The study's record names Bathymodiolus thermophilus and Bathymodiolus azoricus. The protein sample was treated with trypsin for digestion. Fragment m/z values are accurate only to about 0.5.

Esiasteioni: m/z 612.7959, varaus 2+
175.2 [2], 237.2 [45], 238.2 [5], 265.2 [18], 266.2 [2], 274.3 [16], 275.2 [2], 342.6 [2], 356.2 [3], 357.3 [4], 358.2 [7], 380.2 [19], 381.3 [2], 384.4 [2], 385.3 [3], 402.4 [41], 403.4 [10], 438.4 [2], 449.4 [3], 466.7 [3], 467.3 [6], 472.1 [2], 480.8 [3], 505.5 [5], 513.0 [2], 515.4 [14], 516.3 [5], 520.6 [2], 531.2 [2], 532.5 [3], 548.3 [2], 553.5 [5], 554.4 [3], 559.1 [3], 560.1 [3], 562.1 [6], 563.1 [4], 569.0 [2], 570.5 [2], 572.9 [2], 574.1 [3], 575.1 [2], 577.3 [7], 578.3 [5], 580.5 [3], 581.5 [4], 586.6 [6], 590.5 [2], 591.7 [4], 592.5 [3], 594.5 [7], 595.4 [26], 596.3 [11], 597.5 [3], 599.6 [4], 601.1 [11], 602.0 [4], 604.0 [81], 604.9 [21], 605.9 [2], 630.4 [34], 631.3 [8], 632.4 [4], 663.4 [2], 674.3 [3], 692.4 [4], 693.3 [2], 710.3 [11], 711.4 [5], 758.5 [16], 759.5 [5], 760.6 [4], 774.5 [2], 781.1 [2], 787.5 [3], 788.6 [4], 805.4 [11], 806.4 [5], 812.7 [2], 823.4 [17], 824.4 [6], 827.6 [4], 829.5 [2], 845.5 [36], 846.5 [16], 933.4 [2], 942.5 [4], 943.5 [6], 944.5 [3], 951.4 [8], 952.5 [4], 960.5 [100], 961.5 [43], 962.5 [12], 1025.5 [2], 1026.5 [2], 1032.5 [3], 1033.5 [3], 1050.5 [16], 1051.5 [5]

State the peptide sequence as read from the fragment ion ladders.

For the precursor at m/z 612.7959 in charge state 2+, the neutral mass is 1223.577 Da.

From the C-terminus, the y series, with water plus one proton (19.018) as its origin:
y1 175.2: +156.2 = R
y2 274.3: +99.1 = V
y3 402.4: +128.1 = K/Q
y4 515.4: +113.0 = L/I
y5 630.4: +115.0 = D
y6 758.5: +128.1 = K/Q
y7 845.5: +87.0 = S
y8 960.5: +115.0 = D
Last y -> MH+ (whole peptide): 264.1 = a gap that may be T + Y (this step gives no order)

The b series is read from the N-terminus and starts from a proton (1.007):
b2 265.2: +264.2 = a gap that may be T + Y (this step gives no order)
b3 380.2: +115.0 = D
b4 467.3: +87.1 = S
b5 595.4: +128.1 = K/Q
b6 710.3: +114.9 = D
b7 823.4: +113.1 = L/I
b8 951.4: +128.0 = K/Q
b9 1050.5: +99.1 = V
Last b -> MH+ - H2O (whole peptide): 156.1 = R

Putting the steps together: {264.2}DS(K/Q)DL(K/Q)VR. This is not a full sequence. L stands for leucine or isoleucine, which have the same mass.

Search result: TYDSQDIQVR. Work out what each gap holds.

- TY: calculated 264.111, observed 264.2
Whole peptide: calculated 1223.578 Da, measured 1223.577.

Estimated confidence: 0.99
Peak identities: 175.2 (y1), 237.2 (a2), 265.2 (b2), 274.3 (y2), 380.2 (b3), 381.3 (b3 iso1), 402.4 (y3), 403.4 (y3 iso1), 467.3 (b4), 515.4 (y4), 516.3 (y4 iso1), 577.3 (b5-H2O), 595.4 (b5), 596.3 (b5 iso1), 604.0 (p-H2O 2+), 630.4 (y5), 631.3 (y5 iso1), 710.3 (b6), 711.4 (b6 iso1), 758.5 (y6), 759.5 (y6 iso1), 805.4 (b7-H2O), 823.4 (b7), 824.4 (b7 iso1), 845.5 (y7), 846.5 (y7 iso1), 933.4 (b8-H2O), 942.5 (y8-H2O), 943.5 (y8-NH3), 944.5 (y8-NH3 iso1), 951.4 (b8), 952.5 (b8 iso1), 960.5 (y8), 961.5 (y8 iso1), 1032.5 (b9-H2O), 1050.5 (b9), 1051.5 (b9 iso1)